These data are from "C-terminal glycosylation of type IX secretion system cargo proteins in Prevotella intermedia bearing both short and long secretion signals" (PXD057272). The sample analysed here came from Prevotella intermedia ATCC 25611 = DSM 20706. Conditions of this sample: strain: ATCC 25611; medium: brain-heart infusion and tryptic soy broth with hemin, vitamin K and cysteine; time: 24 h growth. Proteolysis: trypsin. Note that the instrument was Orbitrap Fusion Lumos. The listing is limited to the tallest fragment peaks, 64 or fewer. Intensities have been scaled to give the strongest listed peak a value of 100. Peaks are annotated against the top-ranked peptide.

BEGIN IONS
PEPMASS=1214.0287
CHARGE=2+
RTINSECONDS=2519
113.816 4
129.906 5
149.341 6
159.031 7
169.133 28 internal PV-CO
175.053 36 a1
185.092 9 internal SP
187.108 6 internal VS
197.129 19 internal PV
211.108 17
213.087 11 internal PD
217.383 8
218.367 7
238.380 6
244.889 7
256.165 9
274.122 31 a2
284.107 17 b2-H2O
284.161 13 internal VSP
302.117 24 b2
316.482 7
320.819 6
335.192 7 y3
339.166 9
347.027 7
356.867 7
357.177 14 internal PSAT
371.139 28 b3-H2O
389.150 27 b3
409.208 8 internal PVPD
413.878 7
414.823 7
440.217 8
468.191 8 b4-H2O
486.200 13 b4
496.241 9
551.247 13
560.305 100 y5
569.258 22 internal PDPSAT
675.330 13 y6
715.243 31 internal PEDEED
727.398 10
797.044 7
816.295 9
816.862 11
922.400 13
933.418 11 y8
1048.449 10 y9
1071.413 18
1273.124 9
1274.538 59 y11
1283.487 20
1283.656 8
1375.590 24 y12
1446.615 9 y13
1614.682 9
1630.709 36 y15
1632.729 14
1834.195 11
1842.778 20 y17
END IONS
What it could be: {"(ac)-C(cam)VSPVPDPSATPEDEEDPQSTK": "fairly confident, 90%"}
Precursor error: -0.1 ppm
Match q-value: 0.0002
Measured neutral mass: 2426.043 Da